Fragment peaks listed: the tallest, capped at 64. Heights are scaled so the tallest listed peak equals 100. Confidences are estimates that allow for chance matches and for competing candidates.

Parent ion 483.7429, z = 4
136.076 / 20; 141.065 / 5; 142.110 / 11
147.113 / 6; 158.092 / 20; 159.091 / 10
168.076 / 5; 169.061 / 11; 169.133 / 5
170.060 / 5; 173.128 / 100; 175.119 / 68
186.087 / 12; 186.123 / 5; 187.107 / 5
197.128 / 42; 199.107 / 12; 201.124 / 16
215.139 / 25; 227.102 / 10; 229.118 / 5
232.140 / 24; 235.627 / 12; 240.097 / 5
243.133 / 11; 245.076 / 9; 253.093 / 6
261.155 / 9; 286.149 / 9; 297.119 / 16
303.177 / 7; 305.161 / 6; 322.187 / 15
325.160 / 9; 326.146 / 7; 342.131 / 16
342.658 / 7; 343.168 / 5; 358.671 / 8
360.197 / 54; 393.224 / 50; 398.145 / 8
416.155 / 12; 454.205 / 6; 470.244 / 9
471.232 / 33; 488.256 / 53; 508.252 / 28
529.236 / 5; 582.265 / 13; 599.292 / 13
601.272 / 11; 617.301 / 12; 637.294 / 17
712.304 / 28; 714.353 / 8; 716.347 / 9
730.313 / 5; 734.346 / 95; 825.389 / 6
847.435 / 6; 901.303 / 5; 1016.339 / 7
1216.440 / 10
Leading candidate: EILEGKYDHLPEDAFR (99%)
Chemical formula: C87H130N22O28
Bonds covered: 8 of 15
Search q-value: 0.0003
Organism: Priestia megaterium
Residues whose order the peaks leave open: E1-I2, L3-H9
Annotated peaks:
  136.076 immonium Y
  158.092 y1-NH3
  175.119 y1
  215.139 a2
  243.133 b2
  305.161 y2-NH3
  322.187 y2
  342.131 internal PED
  358.671 y6-H2O++
  393.224 y3
  416.155 internal YDH
  508.252 y4
  637.294 y5
  734.346 y6
  847.435 y7

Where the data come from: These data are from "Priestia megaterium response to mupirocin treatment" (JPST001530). Organism of origin: Priestia megaterium NBRC 15308 = ATCC 14581. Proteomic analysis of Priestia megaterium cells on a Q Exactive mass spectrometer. Recorded for this sample: strain: NBRC 15308 (ATCC 14581). The proteins were cleaved with trypsin. Acquired on Q Exactive.